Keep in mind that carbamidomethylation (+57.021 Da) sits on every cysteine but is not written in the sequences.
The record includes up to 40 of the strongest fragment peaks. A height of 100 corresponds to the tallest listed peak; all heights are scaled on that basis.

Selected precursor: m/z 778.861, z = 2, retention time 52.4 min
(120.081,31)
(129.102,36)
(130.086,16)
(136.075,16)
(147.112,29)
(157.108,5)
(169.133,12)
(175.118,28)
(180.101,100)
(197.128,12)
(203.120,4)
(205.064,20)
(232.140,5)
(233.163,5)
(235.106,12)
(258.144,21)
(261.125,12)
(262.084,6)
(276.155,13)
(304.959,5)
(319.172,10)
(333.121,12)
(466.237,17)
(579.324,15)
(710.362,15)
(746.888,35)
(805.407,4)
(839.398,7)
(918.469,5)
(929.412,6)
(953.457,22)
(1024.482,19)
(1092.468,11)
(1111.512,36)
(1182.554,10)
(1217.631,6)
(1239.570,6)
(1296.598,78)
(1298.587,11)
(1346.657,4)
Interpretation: IM[Oxidation]GGASANEMLFSGR, very strong
Elemental formula: C64H105N19O22S2; Calculated monoisotopic mass: 1555.7123 Da; Bond coverage: 13 of 14; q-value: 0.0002; Source protein: Chromodomain Y-like protein (Cdyl, Q9WTK2); Residues: 488-502; Measured neutral mass: 1555.707 Da; Order not fixed by the main ion series: I1-M2
Peak assignments: 175.12 [y1 +R]; 232.14 [y2 +G]; 319.17 [y3 +S]; 466.24 [y4 +F]; 579.32 [y5 +L]; 710.36 [y6 +M]; 839.40 [y7 +E]; 953.46 [y8 +N]; 1024.48 [y9 +A]; 1111.51 [y10 +S]; 1182.55 [y11 +A]; 1239.57 [y12 +G]; 1296.60 [y13 +G]; 261.13 [b2 +IM[Oxidation]]; 157.11 [y1-H2O]; 197.13 [b2-CH4SO]; 205.06 [M[Oxidation]G internal]; 235.11 [FS internal]; 262.08 [M[Oxidation]GG internal]; 333.12 [M[Oxidation]GGA internal]; 120.08 [Imm-F]

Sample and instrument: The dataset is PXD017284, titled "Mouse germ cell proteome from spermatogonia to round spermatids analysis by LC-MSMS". The biological source of the sample is Mus musculus. Recorded for this sample: material: male germ cells; fraction: fraction 4. Digestion was done with trypsin. Instrument: Q Exactive HF (fragmentation by HCD).